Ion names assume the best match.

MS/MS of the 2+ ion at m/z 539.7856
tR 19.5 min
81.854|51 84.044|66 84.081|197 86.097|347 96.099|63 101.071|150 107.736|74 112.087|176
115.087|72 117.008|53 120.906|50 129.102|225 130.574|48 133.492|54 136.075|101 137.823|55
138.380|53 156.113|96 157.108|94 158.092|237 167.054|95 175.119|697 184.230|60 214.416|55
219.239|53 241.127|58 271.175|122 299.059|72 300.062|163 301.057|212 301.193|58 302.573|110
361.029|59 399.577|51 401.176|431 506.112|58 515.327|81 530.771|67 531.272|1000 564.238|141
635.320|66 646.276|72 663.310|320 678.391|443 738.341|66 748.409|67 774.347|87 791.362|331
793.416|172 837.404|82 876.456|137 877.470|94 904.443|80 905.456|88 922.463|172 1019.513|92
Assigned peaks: y1 +R 175.12, y4 +VQL 515.33, y5 +Y 678.39, y6 +D 793.42, y7 +E 922.46, b3 +RED 401.18, b4 +Y 564.24, b5 +V 663.31, b6 +Q 791.36, b7 +L 904.44, y1-H2O 157.11, y1-NH3 158.09, y2-NH3 271.18, b5-NH3 646.28, b6-NH3 774.35, a7 876.46, precursor-H2O^2 530.77, precursor-NH3^2 531.27, immonium E-H2O 84.04, immonium L/I 86.10, immonium Q 101.07, immonium R-NH3 112.09, immonium Y 136.08
Leading candidate: REDYVQLR [0.99]
PTMs: none; Molecular formula: C46H75N15O15; Monoisotopic mass: 1077.5567 Da; Mass error: -0.1 ppm; Matched intensity: 67%; Precursor neutral mass: 1077.557 Da; Stretches of unproven order: none

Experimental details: The sample was taken from Aspergillus brasiliensis CBS 101740. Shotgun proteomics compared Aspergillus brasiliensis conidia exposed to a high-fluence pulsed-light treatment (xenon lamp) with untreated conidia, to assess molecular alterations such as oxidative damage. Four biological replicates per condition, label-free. Conditions of this sample: strain: CBS 101740; material: conidia; treatment: pulsed light; dose: 1.24 J/cm2. Protease used: trypsin. MS used: Q Exactive HF.